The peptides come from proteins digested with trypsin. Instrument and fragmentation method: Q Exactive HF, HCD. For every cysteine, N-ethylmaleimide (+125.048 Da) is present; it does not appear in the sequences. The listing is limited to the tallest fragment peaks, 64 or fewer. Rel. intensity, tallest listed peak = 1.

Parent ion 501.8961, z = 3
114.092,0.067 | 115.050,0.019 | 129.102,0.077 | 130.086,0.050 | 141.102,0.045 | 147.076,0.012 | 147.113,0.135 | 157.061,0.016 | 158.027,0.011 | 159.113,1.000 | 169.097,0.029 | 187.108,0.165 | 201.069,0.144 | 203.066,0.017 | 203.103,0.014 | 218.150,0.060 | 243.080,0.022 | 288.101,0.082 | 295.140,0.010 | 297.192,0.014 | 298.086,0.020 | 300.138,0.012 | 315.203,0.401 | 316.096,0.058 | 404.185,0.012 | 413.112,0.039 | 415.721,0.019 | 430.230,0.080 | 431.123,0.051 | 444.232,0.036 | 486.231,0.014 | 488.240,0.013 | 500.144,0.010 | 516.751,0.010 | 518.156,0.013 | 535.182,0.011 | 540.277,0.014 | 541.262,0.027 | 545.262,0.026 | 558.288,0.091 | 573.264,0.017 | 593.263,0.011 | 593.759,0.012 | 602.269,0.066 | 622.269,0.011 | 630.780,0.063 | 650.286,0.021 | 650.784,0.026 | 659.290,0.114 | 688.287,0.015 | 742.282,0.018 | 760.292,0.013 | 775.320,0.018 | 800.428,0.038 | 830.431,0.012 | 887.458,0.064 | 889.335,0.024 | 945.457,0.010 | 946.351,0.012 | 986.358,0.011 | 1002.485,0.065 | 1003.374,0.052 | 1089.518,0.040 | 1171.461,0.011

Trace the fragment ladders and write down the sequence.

Precursor record: m/z 501.8961 | charge 3+ | neutral mass 1502.666 Da.

y ions, from the C-terminus, starting at water plus a proton (19.018):
y1 147.113: +128.095 = K
y2 218.150: +71.037 = A
y3 315.203: +97.053 = P
y4 430.230: +115.027 = D
y5 558.288: +128.058 = Q
y? 800.428: +242.140 = a gap, perhaps E + L/I, or K + N
y? 887.458: +87.030 = S
y? 1002.485: +115.027 = D
y? 1089.518: +87.033 = S
Subtract the last y ion from the whole peptide (MH+): 414.16 = a gap, perhaps C(+125.05) + W

Together the steps give <414.16>SDS<242.140>QDPAK, with each open stretch written as its mass.

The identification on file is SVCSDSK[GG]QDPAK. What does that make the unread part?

414.16 Da is SVC[Nethylmaleimide], whose residues add up to 414.157.
242.140 Da is K[GG], whose residues add up to 242.138.
Calculated mass 1502.667 Da; observed 1502.666 Da.

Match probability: 99%
Assignments: 129.102 y1-18, 130.086 y1-17, 147.113 y1, 159.113 a2, 169.097 b2-18, 187.108 b2, 203.066 internal-SD, 218.150 y2, 288.101 internal-CS-28, 297.192 y3-18, 298.086 internal-CS-18, 315.203 y3, 316.096 internal-CS, 413.112 internal-CSD-18, 430.230 y4, 431.123 internal-CSD, 444.232 y7^2, 486.231 internal-K[GG]QD, 518.156 internal-CSDS, 540.277 y5-18, 541.262 y5-17, 545.262 y9^2, 558.288 y5, 573.264 internal-DSK[GG]Q, 650.286 y10-18^2, 650.784 y10-17^2, 659.290 y10^2, 800.428 y6, 887.458 y7, 1002.485 y8, 1089.518 y9, 1171.461 b9-18